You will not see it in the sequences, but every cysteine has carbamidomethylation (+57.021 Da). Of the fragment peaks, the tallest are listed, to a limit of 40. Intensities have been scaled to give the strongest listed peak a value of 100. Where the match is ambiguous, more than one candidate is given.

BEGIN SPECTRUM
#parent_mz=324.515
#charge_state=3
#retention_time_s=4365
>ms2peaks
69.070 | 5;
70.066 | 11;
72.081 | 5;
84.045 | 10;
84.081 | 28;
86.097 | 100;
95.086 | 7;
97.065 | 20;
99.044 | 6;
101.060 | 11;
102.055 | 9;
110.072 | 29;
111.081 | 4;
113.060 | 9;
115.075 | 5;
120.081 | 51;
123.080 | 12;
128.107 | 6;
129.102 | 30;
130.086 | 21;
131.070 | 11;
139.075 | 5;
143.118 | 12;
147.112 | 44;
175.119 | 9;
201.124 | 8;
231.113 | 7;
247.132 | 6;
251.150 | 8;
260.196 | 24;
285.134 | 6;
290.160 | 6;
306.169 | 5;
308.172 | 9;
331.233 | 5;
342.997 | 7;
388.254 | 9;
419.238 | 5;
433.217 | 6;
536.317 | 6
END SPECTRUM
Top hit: GLHFEGALK
P(correct): 0.99
PTMs: none
Elemental formula: C45H70N12O12
Calculated mass: 970.5236 Da
Explained intensity: 69%
Cleavages seen: 5 of 8
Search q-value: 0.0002
Protein match: Dipeptidyl peptidase 9 (Dpp9, Q8BVG4)
Protein positions: 685-693
Peak annotations:
84.045 E-H2O immonium
84.081 K-NH3 immonium
86.097 L/I immonium
102.055 E immonium
110.072 H immonium
120.081 F immonium
129.102 y1-H2O
130.086 y1-NH3
143.118 a2
147.112 y1
251.150 int LH
260.196 y2
285.134 int HF
290.160 b3-H2O
308.172 b3
331.233 y3
388.254 y4

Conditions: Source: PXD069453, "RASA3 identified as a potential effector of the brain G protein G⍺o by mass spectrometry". Sample species: Mus musculus. The sample: material: whole brain lysate immunoprecipitate; treatment: anti-Gαo IP, GTPγS; dose: 100 µM nucleotide; extract: gel plug in-gel tryptic digest. Peptides were produced with trypsin as the protease. Spectra were recorded on Q Exactive Plus using HCD fragmentation.